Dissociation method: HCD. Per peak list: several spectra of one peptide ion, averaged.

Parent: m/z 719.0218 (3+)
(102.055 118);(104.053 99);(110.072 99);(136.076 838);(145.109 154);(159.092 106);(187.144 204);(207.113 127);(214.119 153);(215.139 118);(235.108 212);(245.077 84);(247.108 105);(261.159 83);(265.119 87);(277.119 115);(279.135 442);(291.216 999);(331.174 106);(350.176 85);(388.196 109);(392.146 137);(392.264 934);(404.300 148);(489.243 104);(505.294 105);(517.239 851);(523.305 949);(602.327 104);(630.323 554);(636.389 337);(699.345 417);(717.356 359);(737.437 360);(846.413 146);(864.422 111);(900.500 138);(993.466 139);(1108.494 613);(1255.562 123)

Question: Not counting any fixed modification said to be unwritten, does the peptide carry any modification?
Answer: Yes (an iTRAQ 4-plex tag on the N-terminus and an iTRAQ 4-plex tag on K16).

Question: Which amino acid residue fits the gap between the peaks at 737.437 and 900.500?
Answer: The distance between the peaks is 163.063, which fits the residue mass of tyrosine (Y), 163.063.

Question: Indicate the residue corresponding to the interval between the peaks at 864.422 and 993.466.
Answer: That is a gap of 129.044, so it matches glutamate (E) (residue mass 129.043).

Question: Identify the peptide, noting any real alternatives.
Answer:
* [iTRAQ4plex]-GEGEISFEDFYTIMTK[iTRAQ4plex]: 99%

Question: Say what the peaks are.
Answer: 291.216 y1, 392.264 y2, 523.305 y3, 636.389 y4, 737.437 y5, 900.500 y6, 331.174 b2, 388.196 b3, 517.239 b4, 630.323 b5, 717.356 b6, 864.422 b7, 993.466 b8, 1108.494 b9, 1255.562 b10, 505.294 y3-H2O, 699.345 b6-H2O, 846.413 b7-H2O, 489.243 a4, 602.327 a5, 187.144 int(TI-CO), 207.113 int(SF-CO), 215.139 int(TI), 235.108 int(SF), 245.077 int(ED), 247.108 int(YT-H2O), 265.119 int(YT), 277.119 int(FE), 392.146 int(FED), 102.055 immonium E, 104.053 immonium M, 136.076 immonium Y, 145.109 tag ion

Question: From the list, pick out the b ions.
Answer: b2, b3, b4, b5, b6, b7, b8, b9 and b10.